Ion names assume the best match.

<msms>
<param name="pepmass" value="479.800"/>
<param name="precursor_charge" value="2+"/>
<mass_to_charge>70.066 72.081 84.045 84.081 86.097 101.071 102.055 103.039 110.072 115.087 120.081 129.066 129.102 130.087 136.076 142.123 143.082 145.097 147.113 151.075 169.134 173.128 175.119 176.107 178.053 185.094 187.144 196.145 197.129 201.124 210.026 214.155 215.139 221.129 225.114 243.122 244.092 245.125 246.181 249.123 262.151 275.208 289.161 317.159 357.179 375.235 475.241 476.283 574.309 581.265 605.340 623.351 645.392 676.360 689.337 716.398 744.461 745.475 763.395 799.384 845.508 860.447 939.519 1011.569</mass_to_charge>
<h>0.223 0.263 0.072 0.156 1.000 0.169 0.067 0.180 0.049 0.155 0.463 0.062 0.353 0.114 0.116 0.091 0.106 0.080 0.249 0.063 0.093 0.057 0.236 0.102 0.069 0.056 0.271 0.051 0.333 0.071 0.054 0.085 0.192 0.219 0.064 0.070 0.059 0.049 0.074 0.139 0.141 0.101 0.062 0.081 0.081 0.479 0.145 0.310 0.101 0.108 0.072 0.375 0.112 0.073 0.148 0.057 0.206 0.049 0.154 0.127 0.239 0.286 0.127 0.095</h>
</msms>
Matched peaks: 72.081: imm V, 84.045: imm E-H2O, 84.081: imm K-NH3, 86.097: imm L/I, 101.071: imm Q, 102.055: imm E, 129.102: y1-H2O, 130.087: y1-NH3, 147.113: y1, 187.144: a2, 197.129: b2-H2O, 215.139: b2, 275.208: y2, 357.179: VEQ internal, 645.392: y5, 744.461: y6, 845.508: y7
Sequence: ITVEQLKK
Est. probability: 99%
Modifications: none | Chemical formula: C43H79N11O13 | Matched intensity: 39% | Backbone bonds with an ion: 5 of 7 | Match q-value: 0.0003 | From protein: Nuclear segregation protein BFR1 (BFR1, P38934) | Position in protein: 404-411 | Organism: Saccharomyces cerevisiae | Measured neutral mass: 957.585 Da

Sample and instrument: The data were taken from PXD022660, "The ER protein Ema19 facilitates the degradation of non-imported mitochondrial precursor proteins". Species in the dataset: Chlamydomonas reinhardtii and Saccharomyces cerevisiae. Sample conditions: material: cell lysate; medium: full medium with 2% glucose; extract: GFP-Trap co-immunoprecipitation, on-bead tryptic digest. The digesting enzyme was trypsin. The peptides were measured on Q Exactive HF. Fragment peaks have been charge-reduced to 1+ wherever their charge could be determined.